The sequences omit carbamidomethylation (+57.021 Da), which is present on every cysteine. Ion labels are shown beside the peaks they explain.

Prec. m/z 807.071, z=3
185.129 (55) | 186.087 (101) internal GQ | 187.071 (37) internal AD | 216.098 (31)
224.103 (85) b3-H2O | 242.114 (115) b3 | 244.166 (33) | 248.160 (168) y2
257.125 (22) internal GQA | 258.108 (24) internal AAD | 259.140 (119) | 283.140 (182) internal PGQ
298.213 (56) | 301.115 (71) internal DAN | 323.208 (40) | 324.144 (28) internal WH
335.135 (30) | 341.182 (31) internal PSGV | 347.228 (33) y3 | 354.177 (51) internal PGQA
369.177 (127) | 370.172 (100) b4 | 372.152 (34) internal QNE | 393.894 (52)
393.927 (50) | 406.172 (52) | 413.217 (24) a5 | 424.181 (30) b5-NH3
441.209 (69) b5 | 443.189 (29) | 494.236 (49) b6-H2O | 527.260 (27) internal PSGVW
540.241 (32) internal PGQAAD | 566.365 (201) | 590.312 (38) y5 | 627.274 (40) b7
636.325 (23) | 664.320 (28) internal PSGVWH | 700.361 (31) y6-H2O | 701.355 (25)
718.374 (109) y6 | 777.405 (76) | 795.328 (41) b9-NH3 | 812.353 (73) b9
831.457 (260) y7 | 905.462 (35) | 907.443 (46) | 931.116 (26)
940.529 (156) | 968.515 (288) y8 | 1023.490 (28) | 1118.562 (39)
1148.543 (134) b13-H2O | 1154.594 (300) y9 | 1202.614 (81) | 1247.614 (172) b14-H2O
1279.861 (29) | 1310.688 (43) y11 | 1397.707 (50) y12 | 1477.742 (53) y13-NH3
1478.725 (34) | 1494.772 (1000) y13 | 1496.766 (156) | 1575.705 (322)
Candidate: SPGQAADANLPSGVWHLQNEVTK, probability 99%
PTMs: none | Elemental formula: C105H163N31O35 | Calculated mass: 2418.1928 Da | Organism: Schistosoma mansoni | Precursor neutral mass: 2418.191 Da

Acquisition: This one is from Schistosoma mansoni. Sample conditions: material: esophageal fragment; time: adult, 45 days after mouse infection. The proteins had been digested by trypsin.